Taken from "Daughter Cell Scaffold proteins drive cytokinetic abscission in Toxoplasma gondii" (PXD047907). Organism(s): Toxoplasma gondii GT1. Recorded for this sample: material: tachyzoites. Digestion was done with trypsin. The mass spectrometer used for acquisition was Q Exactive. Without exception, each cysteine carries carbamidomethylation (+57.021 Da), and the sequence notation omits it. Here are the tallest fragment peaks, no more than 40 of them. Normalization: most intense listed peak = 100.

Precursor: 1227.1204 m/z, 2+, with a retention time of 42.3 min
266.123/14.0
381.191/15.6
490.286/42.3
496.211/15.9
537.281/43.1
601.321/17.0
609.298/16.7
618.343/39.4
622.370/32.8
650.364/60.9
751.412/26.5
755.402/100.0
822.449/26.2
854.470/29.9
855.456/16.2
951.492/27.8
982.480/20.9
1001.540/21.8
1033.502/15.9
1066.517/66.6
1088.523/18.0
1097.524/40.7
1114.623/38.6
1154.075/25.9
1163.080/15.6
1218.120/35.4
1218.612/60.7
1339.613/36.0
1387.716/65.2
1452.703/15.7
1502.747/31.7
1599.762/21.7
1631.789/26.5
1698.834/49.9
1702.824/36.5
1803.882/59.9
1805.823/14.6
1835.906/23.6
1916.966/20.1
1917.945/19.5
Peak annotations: 755.402 y6, 1066.517 b10, 1387.716 y12, 650.364 b6, 1218.612 p-NH3++, 1803.882 y16, 1698.834 b16, 537.281 b5, 490.286 y4, 1097.524 b20++, 618.343 y5, 1114.623 y9, 1702.824 y15, 1339.613 b13, 1218.120 p-H2O++, 622.370 a6, 1502.747 y13, 854.470 y7, 951.492 b9, 751.412 b7, 1631.789 y14, 822.449 b8, 1154.075 b21++, 1835.906 b17, 1001.540 y8, 1599.762 b15, 982.480 b18++, 1916.966 y17, 1088.523 b20-H2O++, 601.321 y5-NH3, 496.211 internal HQTE, 1452.703 b14, 1163.080 y21++, 266.123 internal HQ
Assignment: KGFGFITAEDGTDLFVHQTEIK
Confidence: high, 99%
Runners-up: none
Precursor mass error: -0.5 ppm; Intensity explained: 92%; Cleavages seen: 15 of 21; From protein: Cold-shock DNA-binding domain-containing protein (TGGT1_320600, S7VSL4); Taxon: Toxoplasma gondii; Measured neutral mass: 2452.226 Da; Residues whose order the peaks leave open: G2-F5, G11-D13, T19-E20